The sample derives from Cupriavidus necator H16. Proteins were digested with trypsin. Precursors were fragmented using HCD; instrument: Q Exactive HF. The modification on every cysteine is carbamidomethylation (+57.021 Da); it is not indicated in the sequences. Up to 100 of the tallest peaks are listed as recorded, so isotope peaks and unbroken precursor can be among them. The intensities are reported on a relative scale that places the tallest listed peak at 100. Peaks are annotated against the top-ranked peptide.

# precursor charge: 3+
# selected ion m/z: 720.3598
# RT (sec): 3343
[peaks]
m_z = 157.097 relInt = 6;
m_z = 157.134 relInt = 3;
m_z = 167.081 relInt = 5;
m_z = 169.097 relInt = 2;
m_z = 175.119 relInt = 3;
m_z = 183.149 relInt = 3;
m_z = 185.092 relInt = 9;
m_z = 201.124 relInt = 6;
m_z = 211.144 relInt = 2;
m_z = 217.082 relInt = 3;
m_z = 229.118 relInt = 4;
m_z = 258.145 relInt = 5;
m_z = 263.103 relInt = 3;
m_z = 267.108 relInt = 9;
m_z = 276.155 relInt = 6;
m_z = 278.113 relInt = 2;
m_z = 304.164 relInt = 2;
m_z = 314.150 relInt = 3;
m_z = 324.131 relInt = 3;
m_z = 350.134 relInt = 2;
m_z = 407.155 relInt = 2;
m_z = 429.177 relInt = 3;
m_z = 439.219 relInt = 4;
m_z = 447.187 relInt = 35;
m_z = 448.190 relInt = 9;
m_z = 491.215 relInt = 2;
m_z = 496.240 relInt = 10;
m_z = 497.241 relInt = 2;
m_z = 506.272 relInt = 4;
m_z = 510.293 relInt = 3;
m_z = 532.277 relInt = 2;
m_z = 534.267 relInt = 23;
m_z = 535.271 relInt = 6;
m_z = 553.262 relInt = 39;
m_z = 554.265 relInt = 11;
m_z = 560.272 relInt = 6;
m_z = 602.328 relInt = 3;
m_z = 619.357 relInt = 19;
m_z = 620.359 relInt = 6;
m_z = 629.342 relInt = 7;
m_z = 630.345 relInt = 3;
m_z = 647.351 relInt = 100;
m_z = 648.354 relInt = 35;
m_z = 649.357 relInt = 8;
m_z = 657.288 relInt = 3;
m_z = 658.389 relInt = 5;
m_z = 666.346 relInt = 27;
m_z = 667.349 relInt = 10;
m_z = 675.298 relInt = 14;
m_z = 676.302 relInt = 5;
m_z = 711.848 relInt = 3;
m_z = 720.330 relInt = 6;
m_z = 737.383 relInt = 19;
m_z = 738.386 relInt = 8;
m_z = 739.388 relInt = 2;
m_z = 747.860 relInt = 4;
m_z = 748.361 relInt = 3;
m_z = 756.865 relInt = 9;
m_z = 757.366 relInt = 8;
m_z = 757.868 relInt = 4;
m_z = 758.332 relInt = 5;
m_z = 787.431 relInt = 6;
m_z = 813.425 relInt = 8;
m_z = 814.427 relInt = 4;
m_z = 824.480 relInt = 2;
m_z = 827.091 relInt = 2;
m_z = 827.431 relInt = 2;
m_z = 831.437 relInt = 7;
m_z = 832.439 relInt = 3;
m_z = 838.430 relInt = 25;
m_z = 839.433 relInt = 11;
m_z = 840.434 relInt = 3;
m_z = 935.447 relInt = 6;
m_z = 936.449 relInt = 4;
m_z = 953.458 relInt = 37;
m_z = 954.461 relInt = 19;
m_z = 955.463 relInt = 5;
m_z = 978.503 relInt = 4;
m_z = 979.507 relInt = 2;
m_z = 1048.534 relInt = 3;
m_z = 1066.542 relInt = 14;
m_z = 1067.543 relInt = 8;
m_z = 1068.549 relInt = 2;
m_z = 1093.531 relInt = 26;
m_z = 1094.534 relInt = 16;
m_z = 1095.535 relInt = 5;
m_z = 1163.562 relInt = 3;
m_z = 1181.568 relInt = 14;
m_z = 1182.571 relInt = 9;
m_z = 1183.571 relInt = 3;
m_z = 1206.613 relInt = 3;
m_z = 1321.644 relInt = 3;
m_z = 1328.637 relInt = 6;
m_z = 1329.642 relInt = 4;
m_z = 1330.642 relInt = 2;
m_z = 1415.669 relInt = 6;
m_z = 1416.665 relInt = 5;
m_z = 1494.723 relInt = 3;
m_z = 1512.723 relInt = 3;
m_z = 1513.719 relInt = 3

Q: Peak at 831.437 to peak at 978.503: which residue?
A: Between the peaks lies a gap of 147.066, matching phenylalanine (F), for which the residue mass is 147.068.

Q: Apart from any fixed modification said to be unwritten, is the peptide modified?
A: None.

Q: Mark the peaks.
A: {"276.16": "y2", "439.22": "y3", "496.24": "y4", "553.26": "y5", "666.35": "y6", "737.38": "y7", "838.43": "y8", "953.46": "y9", "1066.54": "y10", "1181.57": "y11", "1328.64": "y12", "1415.67": "y13", "1512.72": "y14", "756.87": "y14++", "267.11": "b2", "324.13": "b3", "534.27": "b5", "647.35": "b6", "831.44": "b8", "978.50": "b9", "1093.53": "b10", "1206.61": "b11", "1321.64": "b12", "711.85": "b13++", "258.15": "y2-H2O", "935.45": "y9-H2O", "1048.53": "y10-H2O", "1163.56": "y11-H2O", "1494.72": "y14-H2O", "747.86": "y14-H2O++", "629.34": "b6-H2O", "813.43": "b8-H2O", "506.27": "a5", "619.36": "a6", "157.10": "int PS-CO", "167.08": "int PS-H2O", "183.15": "int PL-CO", "185.09": "int PS", "201.12": "int DL-CO", "211.14": "int PL", "217.08": "int DT", "229.12": "int DL", "263.10": "int FD", "278.11": "int GGY", "350.13": "int SFD", "407.16": "int GGYE", "447.19": "int PSFD", "491.22": "int FDLD", "560.27": "int PSFDL", "675.30": "int PSFDLD", "448.19": "int PSFD isotope", "497.24": "y4 isotope", "535.27": "b5 isotope", "554.27": "y5 isotope", "620.36": "a6 isotope", "630.35": "b6-H2O isotope", "648.35": "b6 isotope", "649.36": "b6 2nd isotope", "667.35": "y6 isotope", "676.30": "int PSFDLD isotope", "738.39": "y7 isotope", "739.39": "y7 2nd isotope", "748.36": "y14-H2O++ isotope", "757.37": "y14++ isotope", "757.87": "y14++ 2nd isotope", "814.43": "b8-H2O isotope", "832.44": "b8 isotope", "839.43": "y8 isotope", "840.43": "y8 2nd isotope", "936.45": "y9-H2O isotope", "954.46": "y9 isotope", "955.46": "y9 2nd isotope", "979.51": "b9 isotope", "1067.54": "y10 isotope", "1068.55": "y10 2nd isotope", "1094.53": "b10 isotope", "1095.54": "b10 2nd isotope", "1182.57": "y11 isotope", "1183.57": "y11 2nd isotope", "1329.64": "y12 isotope", "1330.64": "y12 2nd isotope", "1416.67": "y13 isotope", "1513.72": "y14 isotope"}

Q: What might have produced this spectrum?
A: HEGPLLPSFDLDTALGGYEK
Est. probability: 0.99

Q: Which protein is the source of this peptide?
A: NAD-reducing hydrogenase HoxS subunit alpha (hoxF, P22317), residues 573 to 592.

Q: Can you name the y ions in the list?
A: y2, y3, y4, y5, y6, y7, y8, y9, y10, y11, y12, y13 and y14.

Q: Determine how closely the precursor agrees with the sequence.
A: Taking 720.3600 as the calculated m/z, the error equals -0.3 ppm.